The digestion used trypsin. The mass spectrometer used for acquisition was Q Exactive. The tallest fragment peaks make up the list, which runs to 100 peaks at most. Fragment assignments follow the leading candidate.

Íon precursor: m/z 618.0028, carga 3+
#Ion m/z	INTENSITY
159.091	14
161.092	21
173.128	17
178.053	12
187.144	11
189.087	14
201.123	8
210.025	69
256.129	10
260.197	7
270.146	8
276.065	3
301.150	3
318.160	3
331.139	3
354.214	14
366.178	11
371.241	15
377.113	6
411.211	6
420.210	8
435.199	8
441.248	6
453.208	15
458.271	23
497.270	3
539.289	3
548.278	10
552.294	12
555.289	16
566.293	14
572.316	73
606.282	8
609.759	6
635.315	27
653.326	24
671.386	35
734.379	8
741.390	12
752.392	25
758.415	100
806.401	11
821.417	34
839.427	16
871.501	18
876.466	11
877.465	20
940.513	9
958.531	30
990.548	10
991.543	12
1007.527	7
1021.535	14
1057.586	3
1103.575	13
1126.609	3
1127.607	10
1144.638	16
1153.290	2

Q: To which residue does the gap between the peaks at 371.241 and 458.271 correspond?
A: Between the peaks lies a gap of 87.030, matching serine (S), for which the residue mass is 87.032.

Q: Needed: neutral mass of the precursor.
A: Neutral mass: 1850.987 Da; formula: (m/z − 1.00728) × 3.

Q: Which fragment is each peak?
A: y3 +PVR at 371.241; y4 +S at 458.271; y5 +N at 572.316; y6 +V at 671.386; y7 +S at 758.415; y8 +L at 871.501; y9 +S at 958.531; y10 +V at 1057.586; y11 +S at 1144.638; y3-NH3 at 354.214; y4-NH3 at 441.248; y5-NH3 at 555.289; y7-NH3 at 741.390; y9-H2O at 940.513; y11-H2O at 1126.609; y11-NH3 at 1127.607; b10-H2O at 876.466; internal-SI-CO at 173.128; internal-SI at 201.123; internal-SVN at 301.150; internal-PPGN at 366.178; internal-PPGNS at 453.208; internal-PPGNSI at 566.293

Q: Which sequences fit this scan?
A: AAPPGNSISVSLSVNSPVR
Match probability: 99%

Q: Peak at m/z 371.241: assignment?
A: At m/z 371.241: y3, corresponding to the last 3 residues (PVR), charge 1+.